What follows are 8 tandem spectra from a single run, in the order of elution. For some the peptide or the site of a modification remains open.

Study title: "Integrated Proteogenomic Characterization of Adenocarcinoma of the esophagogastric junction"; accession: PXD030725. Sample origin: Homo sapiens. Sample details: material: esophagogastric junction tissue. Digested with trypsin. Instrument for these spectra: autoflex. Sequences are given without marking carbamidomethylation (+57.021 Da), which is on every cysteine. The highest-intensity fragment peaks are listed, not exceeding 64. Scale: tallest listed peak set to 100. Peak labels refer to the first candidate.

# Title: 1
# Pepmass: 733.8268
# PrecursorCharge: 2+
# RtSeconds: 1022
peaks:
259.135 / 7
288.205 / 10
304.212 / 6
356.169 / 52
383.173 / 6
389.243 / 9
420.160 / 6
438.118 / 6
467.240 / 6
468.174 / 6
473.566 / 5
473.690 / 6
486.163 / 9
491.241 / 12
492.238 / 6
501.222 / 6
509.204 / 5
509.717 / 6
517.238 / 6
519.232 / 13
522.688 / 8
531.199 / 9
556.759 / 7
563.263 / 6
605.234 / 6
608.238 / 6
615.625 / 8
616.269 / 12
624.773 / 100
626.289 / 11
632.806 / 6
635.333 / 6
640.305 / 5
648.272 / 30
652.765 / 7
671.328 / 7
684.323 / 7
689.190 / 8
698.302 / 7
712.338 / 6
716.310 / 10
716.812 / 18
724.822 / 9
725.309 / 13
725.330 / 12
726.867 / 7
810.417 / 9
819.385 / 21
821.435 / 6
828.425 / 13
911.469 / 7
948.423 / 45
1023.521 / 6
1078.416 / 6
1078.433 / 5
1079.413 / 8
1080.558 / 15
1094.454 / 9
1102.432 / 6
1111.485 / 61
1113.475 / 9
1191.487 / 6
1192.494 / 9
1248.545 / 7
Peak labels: 389.243 -> y3 +LEK, 819.385 -> y7, 948.423 -> y8 +E, 1111.485 -> y9 +Y, 1248.545 -> y10 +H, 624.773 -> y10^2, 698.302 -> y11^2 +F, 356.169 -> b3 +AFH, 519.232 -> b4 +Y, 648.272 -> b5 +E, 1078.416 -> b9, 1191.487 -> b10 +L, 1094.454 -> y9-NH3, 616.269 -> y10-NH3^2, 501.222 -> b4-H2O, 473.690 -> b8-NH3^2, 531.199 -> b9-NH3^2, 724.822 -> parent-H2O^2, 725.309 -> parent-NH3^2, 725.330 -> parent-H2O^2+i, 1079.413 -> b9+i
Best candidate: AFHYESNNDLEK
Reliability: 0.99
Bond coverage: 7 of 11
Protein's organism: Homo sapiens

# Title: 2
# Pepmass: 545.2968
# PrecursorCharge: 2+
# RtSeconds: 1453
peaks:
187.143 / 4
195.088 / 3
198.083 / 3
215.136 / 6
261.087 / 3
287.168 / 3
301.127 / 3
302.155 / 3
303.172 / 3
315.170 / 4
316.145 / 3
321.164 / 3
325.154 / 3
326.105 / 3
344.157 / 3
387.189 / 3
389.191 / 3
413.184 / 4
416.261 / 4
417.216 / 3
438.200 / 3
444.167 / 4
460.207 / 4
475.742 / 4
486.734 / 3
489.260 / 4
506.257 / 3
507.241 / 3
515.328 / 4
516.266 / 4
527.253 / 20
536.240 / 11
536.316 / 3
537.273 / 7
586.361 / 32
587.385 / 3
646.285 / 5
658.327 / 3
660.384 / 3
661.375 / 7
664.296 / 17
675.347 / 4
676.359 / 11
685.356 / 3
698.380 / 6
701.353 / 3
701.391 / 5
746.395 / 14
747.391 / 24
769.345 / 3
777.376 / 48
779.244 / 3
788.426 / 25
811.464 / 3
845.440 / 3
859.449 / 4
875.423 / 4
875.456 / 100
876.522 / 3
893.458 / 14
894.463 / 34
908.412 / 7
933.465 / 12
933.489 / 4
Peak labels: 303.172 -> y2 +QR, 416.261 -> y3 +L, 515.328 -> y4 +V, 586.361 -> y5 +A, 701.391 -> y6 +D, 788.426 -> y7 +S, 875.456 -> y8 +S, 215.136 -> b2 +TI, 187.143 -> a2
Best candidate: TISSDAVLQR
Reliability: 0.99
Bond coverage: 7 of 9
Protein's organism: Homo sapiens

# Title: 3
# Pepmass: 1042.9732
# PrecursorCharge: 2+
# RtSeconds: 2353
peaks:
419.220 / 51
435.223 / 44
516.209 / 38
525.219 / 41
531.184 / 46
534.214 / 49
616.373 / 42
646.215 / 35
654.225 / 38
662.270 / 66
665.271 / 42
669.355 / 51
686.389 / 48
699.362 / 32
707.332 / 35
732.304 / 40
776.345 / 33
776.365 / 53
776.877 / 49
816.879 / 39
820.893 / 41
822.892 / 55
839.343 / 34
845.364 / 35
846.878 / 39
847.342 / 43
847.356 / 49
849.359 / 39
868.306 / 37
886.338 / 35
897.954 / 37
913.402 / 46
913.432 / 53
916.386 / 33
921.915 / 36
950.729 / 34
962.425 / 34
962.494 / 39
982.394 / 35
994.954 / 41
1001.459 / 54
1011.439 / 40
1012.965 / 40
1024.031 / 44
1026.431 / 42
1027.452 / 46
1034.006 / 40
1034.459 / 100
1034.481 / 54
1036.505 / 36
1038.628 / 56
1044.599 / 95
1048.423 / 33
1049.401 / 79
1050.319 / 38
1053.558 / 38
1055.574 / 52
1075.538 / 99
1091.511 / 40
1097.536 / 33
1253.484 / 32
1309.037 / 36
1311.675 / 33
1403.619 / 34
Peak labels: 616.373 -> y6, 1075.538 -> y10, 776.365 -> y14^2, 534.214 -> b5, 662.270 -> b6 +Q, 847.356 -> b8 +NA, 1253.484 -> b11 +YNE, 516.209 -> b5-H2O, 1034.459 -> parent-NH3^2
Best candidate: IMDSSQNAYNEDTSALVAR
Reliability: 0.90
Bond coverage: 6 of 18
Protein's organism: Homo sapiens

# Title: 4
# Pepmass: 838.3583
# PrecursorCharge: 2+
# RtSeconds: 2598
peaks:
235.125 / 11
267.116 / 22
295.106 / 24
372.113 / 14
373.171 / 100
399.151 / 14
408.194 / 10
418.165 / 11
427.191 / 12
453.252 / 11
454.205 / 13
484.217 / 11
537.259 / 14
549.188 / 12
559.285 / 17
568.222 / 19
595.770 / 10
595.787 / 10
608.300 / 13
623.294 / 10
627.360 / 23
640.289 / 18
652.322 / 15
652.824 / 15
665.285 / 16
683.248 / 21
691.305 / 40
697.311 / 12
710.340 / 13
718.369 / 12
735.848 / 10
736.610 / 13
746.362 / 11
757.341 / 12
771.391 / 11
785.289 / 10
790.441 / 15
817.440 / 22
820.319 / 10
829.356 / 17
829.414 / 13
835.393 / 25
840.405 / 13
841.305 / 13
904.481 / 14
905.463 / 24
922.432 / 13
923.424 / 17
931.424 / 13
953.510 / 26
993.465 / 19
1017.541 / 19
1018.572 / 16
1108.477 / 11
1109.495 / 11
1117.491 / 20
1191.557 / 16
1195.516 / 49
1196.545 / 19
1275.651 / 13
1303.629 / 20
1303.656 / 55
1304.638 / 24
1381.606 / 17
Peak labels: 408.194 -> y3 +CTK, 665.285 -> y5 +QE, 835.393 -> y7 +GL, 922.432 -> y8 +S, 993.465 -> y9 +A, 1108.477 -> y10 +D, 1195.516 -> y11 +S, 1381.606 -> y12 +W, 691.305 -> y12^2, 295.106 -> b2 +YM, 568.222 -> b4 +WS, 683.248 -> b5 +D, 841.305 -> b7 +AS, 267.116 -> a2, 829.356 -> parent-H2O^2
Best candidate: YMWSDASGLQECTK
Reliability: 0.99
Bond coverage: 8 of 13
Protein's organism: Homo sapiens

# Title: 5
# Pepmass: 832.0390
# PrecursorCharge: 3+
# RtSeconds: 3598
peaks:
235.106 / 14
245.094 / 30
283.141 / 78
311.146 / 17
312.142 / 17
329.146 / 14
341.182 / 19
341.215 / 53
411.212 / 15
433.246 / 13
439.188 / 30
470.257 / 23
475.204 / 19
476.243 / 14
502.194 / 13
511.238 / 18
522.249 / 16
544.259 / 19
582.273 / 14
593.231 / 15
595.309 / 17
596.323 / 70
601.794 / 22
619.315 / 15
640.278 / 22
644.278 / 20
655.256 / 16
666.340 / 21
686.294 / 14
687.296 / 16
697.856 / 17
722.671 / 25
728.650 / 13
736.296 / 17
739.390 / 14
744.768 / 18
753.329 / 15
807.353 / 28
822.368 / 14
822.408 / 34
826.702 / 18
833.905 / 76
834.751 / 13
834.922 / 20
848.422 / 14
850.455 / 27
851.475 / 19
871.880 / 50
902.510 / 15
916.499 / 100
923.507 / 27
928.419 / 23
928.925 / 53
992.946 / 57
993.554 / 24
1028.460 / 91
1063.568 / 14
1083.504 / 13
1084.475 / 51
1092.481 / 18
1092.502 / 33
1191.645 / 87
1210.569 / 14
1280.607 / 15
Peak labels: 822.368 -> y6, 686.294 -> y11^2, 807.353 -> y13^2 +EL, 871.880 -> y14^2 +E, 928.419 -> y15^2 +L, 992.946 -> y16^2 +E, 1028.460 -> y17^2 +A, 1092.502 -> y18^2 +Q, 1210.569 -> b10, 1083.504 -> y18-H2O^2, 283.141 -> a2, 329.146 -> QAE internal
Best candidate: FYQAELEELSFAEDTEECRK
Reliability: 0.90
Bond coverage: 9 of 19
Protein's organism: Homo sapiens

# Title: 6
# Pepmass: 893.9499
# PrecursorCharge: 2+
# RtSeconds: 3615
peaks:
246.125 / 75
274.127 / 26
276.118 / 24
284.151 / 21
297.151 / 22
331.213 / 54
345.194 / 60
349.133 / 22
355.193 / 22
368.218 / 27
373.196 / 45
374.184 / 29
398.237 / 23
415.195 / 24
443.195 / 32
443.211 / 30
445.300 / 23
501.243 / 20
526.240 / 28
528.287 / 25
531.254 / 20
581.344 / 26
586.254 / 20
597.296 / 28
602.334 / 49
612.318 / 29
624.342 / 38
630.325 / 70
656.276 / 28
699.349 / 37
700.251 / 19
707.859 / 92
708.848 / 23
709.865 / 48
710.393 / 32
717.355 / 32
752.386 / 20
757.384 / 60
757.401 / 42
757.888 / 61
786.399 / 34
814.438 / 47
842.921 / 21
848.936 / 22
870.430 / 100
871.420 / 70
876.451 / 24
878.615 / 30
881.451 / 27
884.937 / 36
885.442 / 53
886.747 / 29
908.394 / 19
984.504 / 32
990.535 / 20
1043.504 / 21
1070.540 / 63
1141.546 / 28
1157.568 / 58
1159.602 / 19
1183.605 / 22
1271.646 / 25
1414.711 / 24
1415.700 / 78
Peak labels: 331.213 -> y3 +GVR, 581.344 -> y5 +HL, 710.393 -> y6 +E, 870.430 -> y7 +C, 1070.540 -> y9 +SL, 1157.568 -> y10 +S, 1414.711 -> y13 +SGL, 707.859 -> y13^2, 757.401 -> y14^2 +V, 274.127 -> b2 +CL, 373.196 -> b3 +V, 630.325 -> b6 +SGL, 717.355 -> b7 +S, 612.318 -> b6-H2O, 699.349 -> b7-H2O, 246.125 -> a2, 345.194 -> a3, 602.334 -> a6, 884.937 -> parent-H2O^2, 885.442 -> parent-NH3^2
Best candidate: CLVSGLSSLCEHLGVR
Reliability: 0.99
Bond coverage: 8 of 15
Protein's organism: Homo sapiens

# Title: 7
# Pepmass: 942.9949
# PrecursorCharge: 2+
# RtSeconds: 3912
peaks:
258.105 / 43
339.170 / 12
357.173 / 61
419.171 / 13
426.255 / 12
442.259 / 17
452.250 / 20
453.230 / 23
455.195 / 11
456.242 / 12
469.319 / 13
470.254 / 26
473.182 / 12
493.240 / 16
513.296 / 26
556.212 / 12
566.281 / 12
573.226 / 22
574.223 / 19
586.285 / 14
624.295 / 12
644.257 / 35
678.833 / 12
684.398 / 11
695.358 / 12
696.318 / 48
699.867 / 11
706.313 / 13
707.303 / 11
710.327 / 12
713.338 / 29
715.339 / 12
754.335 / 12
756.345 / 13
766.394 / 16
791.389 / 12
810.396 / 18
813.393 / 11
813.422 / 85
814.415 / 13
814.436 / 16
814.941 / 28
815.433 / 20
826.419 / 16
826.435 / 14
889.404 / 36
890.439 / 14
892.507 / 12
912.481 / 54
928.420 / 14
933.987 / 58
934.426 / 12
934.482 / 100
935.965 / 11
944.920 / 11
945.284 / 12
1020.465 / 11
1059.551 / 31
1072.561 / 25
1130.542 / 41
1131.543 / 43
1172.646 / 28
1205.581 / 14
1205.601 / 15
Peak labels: 813.422 -> y7, 912.481 -> y8 +V, 1059.551 -> y9 +F, 1172.646 -> y10 +L, 814.436 -> y14^2, 258.105 -> b2 +QE, 357.173 -> b3 +V, 470.254 -> b4 +I, 713.338 -> b6 +NE, 826.435 -> b7 +L, 1072.561 -> b9 +FV, 339.170 -> b3-H2O, 452.250 -> b4-H2O, 453.230 -> b4-NH3, 566.281 -> b5-H2O, 696.318 -> b6-NH3, 442.259 -> a4, 933.987 -> parent-H2O^2, 934.482 -> parent-NH3^2, 456.242 -> EVIN internal, 814.941 -> y14^2+i
Best candidate: QEVINELFVTEASHLR
Reliability: 0.90
Bond coverage: 7 of 15
Protein's organism: Homo sapiens

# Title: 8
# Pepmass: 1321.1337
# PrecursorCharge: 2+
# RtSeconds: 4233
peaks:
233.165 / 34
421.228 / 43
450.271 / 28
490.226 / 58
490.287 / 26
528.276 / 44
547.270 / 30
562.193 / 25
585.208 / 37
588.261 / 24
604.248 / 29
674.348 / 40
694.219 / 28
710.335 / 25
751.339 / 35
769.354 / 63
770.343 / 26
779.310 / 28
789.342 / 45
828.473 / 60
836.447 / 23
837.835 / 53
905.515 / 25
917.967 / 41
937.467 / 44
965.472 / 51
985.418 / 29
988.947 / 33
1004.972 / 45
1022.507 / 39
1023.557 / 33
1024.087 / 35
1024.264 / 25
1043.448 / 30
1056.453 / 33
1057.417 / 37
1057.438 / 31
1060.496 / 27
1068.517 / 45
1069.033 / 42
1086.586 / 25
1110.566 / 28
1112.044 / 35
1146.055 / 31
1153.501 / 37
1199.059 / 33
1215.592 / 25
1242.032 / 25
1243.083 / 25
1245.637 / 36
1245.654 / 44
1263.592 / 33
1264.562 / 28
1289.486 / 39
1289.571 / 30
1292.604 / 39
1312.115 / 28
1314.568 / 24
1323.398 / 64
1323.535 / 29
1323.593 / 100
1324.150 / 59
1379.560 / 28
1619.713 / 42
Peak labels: 674.348 -> y5, 1245.637 -> y11, 769.354 -> b7, 528.276 -> y4-NH3, 490.226 -> b5-H2O, 751.339 -> b7-H2O, 1312.115 -> parent-H2O^2
Best candidate: SAYSVFNPGCEAIQGTLTAEQLER
Reliability: 0.60